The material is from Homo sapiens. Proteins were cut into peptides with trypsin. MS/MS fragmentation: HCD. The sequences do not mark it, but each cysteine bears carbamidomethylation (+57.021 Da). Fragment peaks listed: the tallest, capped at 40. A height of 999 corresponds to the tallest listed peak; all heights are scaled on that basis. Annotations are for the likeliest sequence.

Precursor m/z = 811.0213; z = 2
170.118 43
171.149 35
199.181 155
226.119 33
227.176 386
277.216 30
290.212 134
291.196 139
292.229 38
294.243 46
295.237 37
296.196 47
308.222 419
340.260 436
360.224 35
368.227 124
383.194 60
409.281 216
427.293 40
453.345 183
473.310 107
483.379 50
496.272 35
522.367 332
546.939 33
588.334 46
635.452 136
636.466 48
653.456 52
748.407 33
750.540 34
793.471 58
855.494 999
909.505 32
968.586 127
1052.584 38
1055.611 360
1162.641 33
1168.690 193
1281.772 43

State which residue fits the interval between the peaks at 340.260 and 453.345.
Delta = 113.085; match: leucine or isoleucine (L/I) (residue mass 113.084).

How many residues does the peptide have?
It has 15 residues.

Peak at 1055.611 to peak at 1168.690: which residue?
The gap comes to 113.079. The residue that fits is leucine or isoleucine (L/I), residue mass 113.084.

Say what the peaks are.
ion	m/z
y3	360.224
y4	473.310
y5	588.334
y8	855.494
y9	968.586
y10	1055.611
y11	1168.690
y12	1281.772
b2	227.176
b3	340.260
b4	453.345
b6	653.456
b6-H2O	635.452
a2	199.181
PGID internal	383.194
LLLS internal	427.293

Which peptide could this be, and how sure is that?
  LILLLSLPGIDINVK	0.99

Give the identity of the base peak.
mz=855.494; ion=y8; description=the last 8 residues (PGIDINVK), charge 1+

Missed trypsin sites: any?
No.

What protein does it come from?
SMC5-SMC6 complex localization factor protein 1 (SLF1, Q9BQI6), residues 823 to 837.